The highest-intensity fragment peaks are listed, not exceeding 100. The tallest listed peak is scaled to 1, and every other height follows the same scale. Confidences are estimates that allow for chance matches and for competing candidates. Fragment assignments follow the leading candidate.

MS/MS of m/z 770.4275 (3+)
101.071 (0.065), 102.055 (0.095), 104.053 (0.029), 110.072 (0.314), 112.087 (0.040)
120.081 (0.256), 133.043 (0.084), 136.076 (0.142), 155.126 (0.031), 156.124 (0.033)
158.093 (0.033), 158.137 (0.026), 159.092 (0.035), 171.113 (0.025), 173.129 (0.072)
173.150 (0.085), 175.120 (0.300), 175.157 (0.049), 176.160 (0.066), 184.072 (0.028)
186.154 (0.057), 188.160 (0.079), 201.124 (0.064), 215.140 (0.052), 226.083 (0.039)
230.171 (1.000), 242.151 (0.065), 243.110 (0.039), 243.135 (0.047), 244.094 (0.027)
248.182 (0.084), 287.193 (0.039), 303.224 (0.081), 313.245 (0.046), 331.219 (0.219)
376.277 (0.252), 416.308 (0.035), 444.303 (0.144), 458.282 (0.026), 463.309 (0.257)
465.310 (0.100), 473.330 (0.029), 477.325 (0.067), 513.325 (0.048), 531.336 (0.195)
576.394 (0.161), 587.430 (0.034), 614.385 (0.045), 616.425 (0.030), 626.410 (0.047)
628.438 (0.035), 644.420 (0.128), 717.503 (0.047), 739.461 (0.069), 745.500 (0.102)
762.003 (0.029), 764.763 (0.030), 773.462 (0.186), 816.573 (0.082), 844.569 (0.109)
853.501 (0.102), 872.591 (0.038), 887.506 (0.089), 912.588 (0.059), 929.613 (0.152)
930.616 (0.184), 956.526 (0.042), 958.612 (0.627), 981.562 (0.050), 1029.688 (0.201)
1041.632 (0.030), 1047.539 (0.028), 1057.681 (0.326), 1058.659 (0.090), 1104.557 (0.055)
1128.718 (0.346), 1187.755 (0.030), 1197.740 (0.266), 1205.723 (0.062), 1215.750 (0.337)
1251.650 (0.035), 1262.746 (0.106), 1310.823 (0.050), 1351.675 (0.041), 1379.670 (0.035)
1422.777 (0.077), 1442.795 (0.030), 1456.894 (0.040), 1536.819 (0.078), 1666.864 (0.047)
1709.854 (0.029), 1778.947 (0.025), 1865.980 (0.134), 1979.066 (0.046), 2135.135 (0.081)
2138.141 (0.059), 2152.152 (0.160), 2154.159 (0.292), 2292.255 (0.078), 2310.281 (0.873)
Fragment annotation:
* 230.171 = cleaved tag
* 175.120 = y1
* 120.081 = imm F
* 331.219 = b1
* 531.336 = b3
* 773.462 = b5
* 929.613 = y7
* 444.303 = b2
* 1865.980 = y15
* 644.420 = b4
* 1262.746 = y10
* 465.310 = y7++
* 102.055 = imm E
* 1058.659 = y8
* 887.506 = b6
* 133.043 = imm C(cam)
* 303.224 = a1
* 1536.819 = y12
* 1422.777 = y11
* 1205.723 = y9
* 912.588 = y7-NH3
* 1104.557 = b8
* 513.325 = b3-H2O
* 626.410 = b4-H2O
* 1979.066 = y16
* 112.087 = imm R-NH3
* 226.083 = int. EGG-H2O
* 872.591 = y6
* 628.438 = y3-NH3
* 416.308 = a2
* 158.093 = y1-NH3
* 1041.632 = y8-NH3
* 616.425 = a4
* 1047.539 = b7
* 244.094 = int. EGG
* 1778.947 = y14
Suggested sequence: [+229.1629]-TISLENC[+57.0215]GFEGGGLLK[+229.1629]R
Conf.: very high, 99%
Chemical formula: C95[13C]8H171N25[15N]2O30S
Theoretical neutral mass: 2308.2615 Da
Error: -0.4 ppm
Matched intensity: 37%
Backbone bonds with an ion: 12 of 16
Protein's organism: Homo sapiens
Observed mass: 2308.261 Da
Order not shown by the fragments: G12-K16

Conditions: Biological source: Homo sapiens. Sample details: strain: iPSC line with NKX2-1 GFP and SFTPC tdTomato reporters; material: iPSC-derived alveolar epithelial type 2 cells; genotype: doxycycline-inducible KRAS G12D in AAVS1; extract: whole proteome; tmt mix: doxycycline vs vehicle. The protease here was trypsin. Mass spectrometer used: Q Exactive HF-X. Fragment m/z values are singly charged equivalents where a charge could be assigned, and as recorded otherwise.